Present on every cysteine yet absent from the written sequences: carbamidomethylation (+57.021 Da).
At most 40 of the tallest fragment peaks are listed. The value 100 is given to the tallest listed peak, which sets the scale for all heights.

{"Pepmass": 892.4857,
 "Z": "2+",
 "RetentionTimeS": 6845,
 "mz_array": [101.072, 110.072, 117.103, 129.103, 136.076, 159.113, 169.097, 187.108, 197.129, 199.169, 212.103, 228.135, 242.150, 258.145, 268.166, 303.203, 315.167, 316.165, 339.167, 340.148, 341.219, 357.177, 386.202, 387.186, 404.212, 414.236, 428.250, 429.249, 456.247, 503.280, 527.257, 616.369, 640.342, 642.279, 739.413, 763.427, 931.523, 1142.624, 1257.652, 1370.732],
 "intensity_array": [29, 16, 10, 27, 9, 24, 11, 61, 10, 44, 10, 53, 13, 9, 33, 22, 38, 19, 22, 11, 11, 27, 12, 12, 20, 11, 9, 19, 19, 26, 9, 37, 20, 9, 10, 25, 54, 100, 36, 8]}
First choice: VSVQLDPNPAFLVQEK
Conf.: confident, 99%
Mods: none
Matched intensity: 82%
Bond coverage: 9 of 15
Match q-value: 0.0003
From protein: Alpha-2-macroglobulin (A2M, A0A8C0PDB0)
Residues: 827-842
Fragment annotation: 101.072 = immonium Q, 129.103 = y1-H2O, 159.113 = a2, 169.097 = b2-H2O, 187.108 = b2, 212.103 = PN internal, 228.135 = VQ internal, 242.150 = QL internal, 258.145 = y2-H2O, 268.166 = b3-H2O, 315.167 = SVQ internal, 316.165 = PAF internal, 341.219 = VQL internal, 357.177 = QLD internal, 386.202 = y3-H2O, 387.186 = y3-NH3, 404.212 = y3, 414.236 = b4, 428.250 = SVQL internal, 429.249 = PAFL internal, 456.247 = VQLD internal, 503.280 = y4, 616.369 = y5, 640.342 = PNPAFL internal, 763.427 = y6, 931.523 = y8, 1142.624 = y10, 1257.652 = y11, 1370.732 = y12

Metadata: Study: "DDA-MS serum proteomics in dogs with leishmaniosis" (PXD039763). Organism of origin: Canis lupus familiaris. enzyme=trypsin. MS/MS acquired on Q Exactive.